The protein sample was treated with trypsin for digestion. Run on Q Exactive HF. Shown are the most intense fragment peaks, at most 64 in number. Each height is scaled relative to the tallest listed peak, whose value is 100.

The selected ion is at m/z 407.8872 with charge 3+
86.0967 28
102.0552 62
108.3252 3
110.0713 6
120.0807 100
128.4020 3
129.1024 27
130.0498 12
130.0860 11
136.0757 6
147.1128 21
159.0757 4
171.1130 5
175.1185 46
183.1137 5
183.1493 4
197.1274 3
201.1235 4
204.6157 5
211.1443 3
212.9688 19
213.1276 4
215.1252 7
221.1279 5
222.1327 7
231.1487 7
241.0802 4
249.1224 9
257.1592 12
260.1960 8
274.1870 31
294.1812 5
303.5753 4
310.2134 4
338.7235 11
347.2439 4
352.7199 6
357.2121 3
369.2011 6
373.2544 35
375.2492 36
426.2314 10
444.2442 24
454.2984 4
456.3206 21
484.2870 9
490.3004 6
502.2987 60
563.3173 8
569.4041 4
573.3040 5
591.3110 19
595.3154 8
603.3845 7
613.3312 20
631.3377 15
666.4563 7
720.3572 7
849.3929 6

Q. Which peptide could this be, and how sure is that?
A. {"KVESFEEVVR": 0.99}

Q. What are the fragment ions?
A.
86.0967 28 ?
102.0552 62 imm. E
108.3252 3 ?
110.0713 6 ?
120.0807 100 imm. F
128.4020 3 ?
129.1024 27 ?
130.0498 12 ?
130.0860 11 ?
136.0757 6 ?
147.1128 21 ?
159.0757 4 ?
171.1130 5 ?
175.1185 46 y1
183.1137 5 ?
183.1493 4 ?
197.1274 3 ?
201.1235 4 ?
204.6157 5 ?
211.1443 3 b2-NH3
212.9688 19 ?
213.1276 4 ?
215.1252 7 ?
221.1279 5 ?
222.1327 7 ?
231.1487 7 ?
241.0802 4 ?
249.1224 9 ?
257.1592 12 y2-NH3
260.1960 8 ?
274.1870 31 y2
294.1812 5 ?
303.5753 4 ?
310.2134 4 ?
338.7235 11 ?
347.2439 4 ?
352.7199 6 ?
357.2121 3 b3
369.2011 6 ?
373.2544 35 y3
375.2492 36 ?
426.2314 10 b4-H2O
444.2442 24 b4
454.2984 4 ?
456.3206 21 ?
484.2870 9 y4-H2O
490.3004 6 ?
502.2987 60 y4
563.3173 8 a5
569.4041 4 ?
573.3040 5 b5-H2O
591.3110 19 b5
595.3154 8 ?
603.3845 7 ?
613.3312 20 y5-H2O
631.3377 15 y5
666.4563 7 ?
720.3572 7 b6
849.3929 6 b7